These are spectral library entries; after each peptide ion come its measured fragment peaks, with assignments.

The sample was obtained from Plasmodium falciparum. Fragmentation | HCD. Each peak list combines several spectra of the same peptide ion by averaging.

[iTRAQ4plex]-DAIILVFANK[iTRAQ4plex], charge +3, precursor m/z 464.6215
110.072 2
129.103 2
136.076 8
143.082 3
145.109 17 cleaved tag
185.166 2
191.119 10 int. FA-28
219.114 4 int. FA
219.150 5
228.184 8
246.194 3
260.138 8 b1
289.213 2
291.216 58 y1
301.201 6
303.180 4 a2
331.175 39 b2
360.030 10
361.028 36
371.206 2
386.254 3
388.233 15 y2-17
404.301 9
405.260 42 y2
416.229 6
416.264 29 a3
431.088 4
438.287 3
442.257 4
444.260 100 b3
459.270 4 y3-17
476.297 40 y3
529.350 6 a4
555.341 2
556.343 3
557.344 66 b4
606.340 2 y4-17
623.367 22 y4
670.429 19 b5
722.435 3 y5
Confidence: 99%